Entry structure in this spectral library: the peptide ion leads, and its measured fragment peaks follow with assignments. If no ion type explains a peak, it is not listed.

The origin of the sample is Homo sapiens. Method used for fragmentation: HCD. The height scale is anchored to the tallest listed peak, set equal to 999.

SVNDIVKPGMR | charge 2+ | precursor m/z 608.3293
155.08 46 internal PG
159.11 642 a2
175.12 215 y1
187.11 293 b2
202.08 39 internal ND-28
230.08 220 internal ND
286.12 38 internal PGM
301.15 66 b3
329.14 43 internal VND
343.16 237 internal NDI
398.17 74 b4-18
400.74 67 y7^2
416.18 314 b4
442.23 58 y4-18
443.21 135 y4-17
458.26 52 y8^2
460.23 914 y4
506.77 43 y9-17^2
511.25 56 b5-18
512.24 40 b5-17
515.28 189 y9^2
529.26 44 b5
571.31 50 y5-17
588.33 499 y5
670.37 40 y6-17
687.40 999 y6
800.48 281 y7
915.51 167 y8
1012.53 69 y9-17
1029.55 316 y9
How sure: confident